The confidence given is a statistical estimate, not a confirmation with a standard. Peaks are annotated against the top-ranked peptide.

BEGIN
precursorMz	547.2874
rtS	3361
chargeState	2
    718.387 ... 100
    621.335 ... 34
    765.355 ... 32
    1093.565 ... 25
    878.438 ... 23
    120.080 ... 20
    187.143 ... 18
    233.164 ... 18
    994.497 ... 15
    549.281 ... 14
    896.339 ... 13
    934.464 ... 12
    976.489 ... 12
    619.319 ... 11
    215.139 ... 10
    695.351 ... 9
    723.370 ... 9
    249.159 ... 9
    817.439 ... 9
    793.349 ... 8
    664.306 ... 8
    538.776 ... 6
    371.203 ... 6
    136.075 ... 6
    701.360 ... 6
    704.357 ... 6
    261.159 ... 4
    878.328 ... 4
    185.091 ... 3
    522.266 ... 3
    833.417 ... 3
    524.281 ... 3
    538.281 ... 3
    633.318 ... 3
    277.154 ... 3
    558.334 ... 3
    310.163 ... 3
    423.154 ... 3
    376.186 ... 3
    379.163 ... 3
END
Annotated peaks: 524.281 [y4], 621.335 [y5], 718.387 [y6], 833.417 [y7], 261.159 [b2], 376.186 [b3], 976.489 [b8], 701.360 [y6-NH3], 233.164 [a2], 538.281 [precursor-H2O^2+], 538.776 [precursor-NH3^2+], 1093.565 [precursor], 120.080 [F immonium], 136.075 [Y immonium]
First choice: FLDPPYSRV (near certain)
Modifications: none | Elemental formula: C52H76N12O14 | Monoisotopic mass: 1092.5604 Da | Precursor mass error: -0.1 ppm | Matched intensity: 50% | Cleavages seen: 5 of 8 | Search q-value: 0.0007 | Protein's organism: Homo sapiens | Residues whose order the peaks leave open: F1-L2, Y6-R8
Likely interfering peptide: TLITDGMRSV (2+, m/z 546.79): 215.139 [b2], 549.281 [y5], 664.306 [y6], 765.355 [y7], 878.438 [y8]

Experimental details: Sample from Homo sapiens. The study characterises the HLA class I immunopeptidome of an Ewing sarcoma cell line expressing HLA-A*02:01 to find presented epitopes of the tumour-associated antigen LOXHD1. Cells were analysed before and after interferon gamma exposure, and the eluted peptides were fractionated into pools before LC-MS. Recorded for this sample: run type: fraction series; strain: SK-N-MC expressing HLA-A*02:01; material: cells; health: Ewing sarcoma; treatment: untreated; extract: HLA class I peptides (bb7.2 immunoprecipitation); fraction: 9. The peptides were analyzed without enzymatic digestion. What were the spectra measured on? Orbitrap Fusion.